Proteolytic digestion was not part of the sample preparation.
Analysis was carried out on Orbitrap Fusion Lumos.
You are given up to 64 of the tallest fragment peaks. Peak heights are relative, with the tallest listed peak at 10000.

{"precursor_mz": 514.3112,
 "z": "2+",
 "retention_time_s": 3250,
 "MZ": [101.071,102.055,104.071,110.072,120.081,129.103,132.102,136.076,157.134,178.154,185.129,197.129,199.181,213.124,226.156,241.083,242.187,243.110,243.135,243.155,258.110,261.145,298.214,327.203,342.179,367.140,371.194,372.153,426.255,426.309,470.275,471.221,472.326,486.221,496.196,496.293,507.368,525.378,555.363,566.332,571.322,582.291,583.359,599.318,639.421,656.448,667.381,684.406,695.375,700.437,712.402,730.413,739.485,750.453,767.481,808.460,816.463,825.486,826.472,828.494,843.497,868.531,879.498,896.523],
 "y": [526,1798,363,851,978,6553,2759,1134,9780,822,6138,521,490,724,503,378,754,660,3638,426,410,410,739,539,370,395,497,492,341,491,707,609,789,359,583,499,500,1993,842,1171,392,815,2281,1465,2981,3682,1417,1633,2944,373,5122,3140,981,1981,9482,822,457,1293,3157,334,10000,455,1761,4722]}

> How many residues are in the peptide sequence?
Length: 9 residues.

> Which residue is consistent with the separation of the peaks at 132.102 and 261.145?
Gap 129.043: glutamate (E), residue mass 129.043.

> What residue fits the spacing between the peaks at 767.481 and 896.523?
A gap of 129.042 fits glutamate (E), residue mass 129.043.

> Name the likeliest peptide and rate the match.
ALLKVNQEL [very high]

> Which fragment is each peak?
101.071: immonium Q
102.055: immonium E
132.102: y1+
157.134: a2+
185.129: b2+
242.187: int. LK
243.110: int. NQ
243.135: y2-H2O+
258.110: int. QE
261.145: y2+
298.214: b3+
342.179: int. VNQ
371.194: y3-H2O+
372.153: int. NQE
426.309: b4+
470.275: int. KVNQ
471.221: int. VNQE
486.221: y4-NH3+
507.368: b5-H2O+
525.378: b5+
639.421: b6+
712.402: y6-H2O+
730.413: y6+
739.485: a7+
750.453: b7-NH3+
767.481: b7+
825.486: y7-H2O+
826.472: y7-NH3+
843.497: y7+
868.531: a8+
879.498: b8-NH3+
896.523: b8+

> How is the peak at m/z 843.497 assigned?
Ion: y7+. m/z: 843.497. Corresponds to the last 7 residues (LKVNQEL), charge 1+.

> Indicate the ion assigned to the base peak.
What appears at m/z 843.497 is y7+, namely the last 7 residues (LKVNQEL), charge 1+.

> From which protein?
Sorting and assembly machinery component 50 homolog (SAMM50, Q9Y512), residues 277 to 285.